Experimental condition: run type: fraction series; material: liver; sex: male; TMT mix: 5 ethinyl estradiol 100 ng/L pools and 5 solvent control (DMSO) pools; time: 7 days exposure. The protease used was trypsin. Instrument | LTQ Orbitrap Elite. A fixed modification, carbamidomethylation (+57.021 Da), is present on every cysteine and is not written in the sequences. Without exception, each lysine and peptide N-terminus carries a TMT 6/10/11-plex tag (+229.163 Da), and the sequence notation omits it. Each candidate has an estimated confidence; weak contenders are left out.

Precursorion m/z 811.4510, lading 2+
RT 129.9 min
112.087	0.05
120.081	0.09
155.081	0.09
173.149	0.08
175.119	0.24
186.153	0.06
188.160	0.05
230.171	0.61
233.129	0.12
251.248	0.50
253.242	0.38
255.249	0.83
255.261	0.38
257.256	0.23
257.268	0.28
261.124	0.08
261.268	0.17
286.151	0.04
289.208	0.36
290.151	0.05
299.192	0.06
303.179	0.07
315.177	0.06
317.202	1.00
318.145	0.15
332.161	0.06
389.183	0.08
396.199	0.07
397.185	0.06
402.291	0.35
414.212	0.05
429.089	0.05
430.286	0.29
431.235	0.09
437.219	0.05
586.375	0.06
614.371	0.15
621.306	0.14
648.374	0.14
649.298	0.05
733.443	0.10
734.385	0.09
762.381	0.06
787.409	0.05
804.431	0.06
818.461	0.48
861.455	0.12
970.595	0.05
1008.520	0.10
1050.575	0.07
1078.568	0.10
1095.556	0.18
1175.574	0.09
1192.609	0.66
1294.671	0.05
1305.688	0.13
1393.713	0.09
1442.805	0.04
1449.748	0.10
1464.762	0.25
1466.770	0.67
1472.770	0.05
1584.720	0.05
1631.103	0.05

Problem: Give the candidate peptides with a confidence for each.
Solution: SLPSFGPYLQQR
Reliability: firm, 99%

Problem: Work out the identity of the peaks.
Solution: {"Imm-R-NH3": 112.087, "Imm-F": 120.081, "internal-GP": 155.081, "y1": 175.119, "cleaved tag": 230.171, "internal-PY-CO": 233.129, "internal-PY": 261.124, "y2-NH3": 286.151, "a1": 289.208, "y2": 303.179, "b1": 317.202, "internal-GPY": 318.145, "internal-PSF": 332.161, "internal-PSFG": 389.183, "a2": 402.291, "y3-NH3": 414.212, "b2": 430.286, "y3": 431.235, "a4": 586.375, "b4": 614.371, "internal-PSFGPY": 649.298, "y6-NH3": 787.409, "y6": 804.431, "b6": 818.461, "y7": 861.455, "y8": 1008.520, "a8": 1050.575, "b8": 1078.568, "y9": 1095.556, "y10-NH3": 1175.574, "y10": 1192.609, "y11": 1305.688}

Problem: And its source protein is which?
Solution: Dihydropyrimidine dehydrogenase [NADP(+)] (A0A3Q2ED11), residues 874 to 885.

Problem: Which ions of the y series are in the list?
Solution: y1, y2, y3, y6, y7, y8, y9, y10 and y11.

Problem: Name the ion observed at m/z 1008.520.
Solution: m/z 1008.520 is labelled y8, which refers to the last 8 residues (FGPYLQQR), charge 1+.